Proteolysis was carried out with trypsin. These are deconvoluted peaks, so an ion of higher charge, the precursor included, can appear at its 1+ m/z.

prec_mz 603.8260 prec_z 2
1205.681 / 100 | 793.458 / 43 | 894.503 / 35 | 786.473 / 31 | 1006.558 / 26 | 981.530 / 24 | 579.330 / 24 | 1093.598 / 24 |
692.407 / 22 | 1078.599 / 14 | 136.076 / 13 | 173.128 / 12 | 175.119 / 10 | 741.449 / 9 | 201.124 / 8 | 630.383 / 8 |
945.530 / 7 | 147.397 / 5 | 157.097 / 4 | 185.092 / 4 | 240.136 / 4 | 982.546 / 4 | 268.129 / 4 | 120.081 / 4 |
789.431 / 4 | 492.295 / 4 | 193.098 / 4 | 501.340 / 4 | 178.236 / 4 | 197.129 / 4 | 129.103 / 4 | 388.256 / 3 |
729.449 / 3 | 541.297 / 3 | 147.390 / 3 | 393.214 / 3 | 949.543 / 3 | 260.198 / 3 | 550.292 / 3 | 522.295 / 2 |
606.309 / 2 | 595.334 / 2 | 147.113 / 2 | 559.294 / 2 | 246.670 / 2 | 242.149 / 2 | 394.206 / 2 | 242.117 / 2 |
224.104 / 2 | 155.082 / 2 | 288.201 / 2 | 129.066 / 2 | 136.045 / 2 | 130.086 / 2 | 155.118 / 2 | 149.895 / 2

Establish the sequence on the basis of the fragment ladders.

Precursor: m/z 603.8260; charge: 2+; neutral mass: 1205.637 Da.

In the y series, reading runs from the C-terminus and begins at water plus a proton (19.018):
y1 175.119: +156.101 = R
y2 288.201: +113.082 = L/I
y4 492.295: +204.094 = a gap that may be F + G (this step gives no order)
y5 579.330: +87.035 = S
y6 692.407: +113.077 = L/I
y7 793.458: +101.051 = T
y8 894.503: +101.045 = T
y9 981.530: +87.027 = S
y10 1078.599: +97.069 = P
Subtract the last y ion from the whole peptide (MH+): 128.05 = a gap that may be Q, or A + G (this step gives no order)

So far the sequence reads (128.05 Da)PSTTLS(204.094 Da)LR, with masses in place of the unread parts. L = Leu or Ile.

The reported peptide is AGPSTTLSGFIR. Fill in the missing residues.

128.05 Da is AG, whose residues add up to 128.059.
204.094 Da is GF, whose residues add up to 204.090.
Peptide mass: 1205.640 Da (calculated).

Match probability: 99%
Labelled peaks:
120.081: immonium F
129.066: b(2)
175.119: y(1)
288.201: y(2)
492.295: y(4)
559.294: y(11)-H2O^2+
579.330: y(5)
692.407: y(6)
793.458: y(7)
894.503: y(8)
981.530: y(9)
1078.599: y(10)